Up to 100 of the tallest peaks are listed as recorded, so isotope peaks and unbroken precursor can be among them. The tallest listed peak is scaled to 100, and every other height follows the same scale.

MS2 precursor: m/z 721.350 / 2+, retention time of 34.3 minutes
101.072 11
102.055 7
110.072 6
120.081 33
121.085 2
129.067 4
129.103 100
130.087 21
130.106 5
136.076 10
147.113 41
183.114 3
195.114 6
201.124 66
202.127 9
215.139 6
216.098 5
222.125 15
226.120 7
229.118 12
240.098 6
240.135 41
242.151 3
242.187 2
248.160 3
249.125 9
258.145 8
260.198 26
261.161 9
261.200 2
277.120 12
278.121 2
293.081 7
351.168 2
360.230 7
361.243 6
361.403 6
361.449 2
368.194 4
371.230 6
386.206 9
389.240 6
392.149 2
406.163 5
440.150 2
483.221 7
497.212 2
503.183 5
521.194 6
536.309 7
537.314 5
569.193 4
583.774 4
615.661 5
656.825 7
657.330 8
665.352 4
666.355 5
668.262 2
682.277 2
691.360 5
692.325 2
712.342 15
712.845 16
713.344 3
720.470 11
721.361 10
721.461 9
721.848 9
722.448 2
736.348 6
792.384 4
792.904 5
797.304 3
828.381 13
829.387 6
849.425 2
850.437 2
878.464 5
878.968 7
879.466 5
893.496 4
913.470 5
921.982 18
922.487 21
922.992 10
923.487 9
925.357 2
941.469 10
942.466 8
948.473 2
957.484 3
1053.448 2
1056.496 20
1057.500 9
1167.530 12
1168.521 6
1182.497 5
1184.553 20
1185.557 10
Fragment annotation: 147.113 is y1 +K, 260.198 is y2 +I, 389.240 is y3 +E, 536.309 is y4 +F, 665.352 is y5 +E, 828.381 is y6 +M(+31.99), 941.469 is y7 +L, 1056.496 is y8 +D, 1184.553 is y9 +Q, 656.825 is y10^2 +K, 258.145 is b2 +EK, 386.206 is b3 +Q, 1053.448 is b8, 1182.497 is b9 +E, 129.103 is y1-H2O, 130.087 is y1-NH3, 242.187 is y2-H2O, 371.230 is y3-H2O, 1167.530 is y9-NH3, 583.774 is y9-H2O^2, 240.135 is b2-H2O, 368.194 is b3-H2O, 483.221 is b4-H2O, 102.055 is a1, 712.342 is precursor-H2O^2, 712.845 is precursor-NH3^2, 201.124 is int(DL-CO), 229.118 is int(DL), 249.125 is int(LM(+31.99)-CO), 277.120 is int(LM(+31.99)), 293.081 is int(M(+31.99)E), 392.149 is int(DLM(+31.99)), 406.163 is int(LM(+31.99)E), 440.150 is int(M(+31.99)EF), 521.194 is int(DLM(+31.99)E), 569.193 is int(M(+31.99)EFE), 101.072 is imm. Q, 120.081 is imm. F, 121.085 is imm. F 13C, 130.106 is y1-H2O 13C, 202.127 is int(DL-CO) 13C, 261.200 is y2 13C, 278.121 is int(LM(+31.99)) 13C, 657.330 is y10^2 13C, 713.344 is precursor-NH3^2 13C, 829.387 is y6 13C, 942.466 is y7 13C, 1057.500 is y8 13C, 1185.557 is y9 13C
Ranking:
1. EKQDLM(+31.99)EFEIK (90%)
Formula: C62H100N14O23S; Bond coverage: 10 of 10; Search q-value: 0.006; Source protein: PH domain-containing protein DDB_G0275795 (DDB_G0275795, Q1ZXL0); Residues: 496-506; Organism: Dictyostelium discoideum

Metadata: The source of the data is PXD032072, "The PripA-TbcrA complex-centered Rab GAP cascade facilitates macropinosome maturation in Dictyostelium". The origin of the sample is Dictyostelium discoideum. The protein sample was treated with trypsin for digestion. MS instrument: Q Exactive | fragmentation: HCD.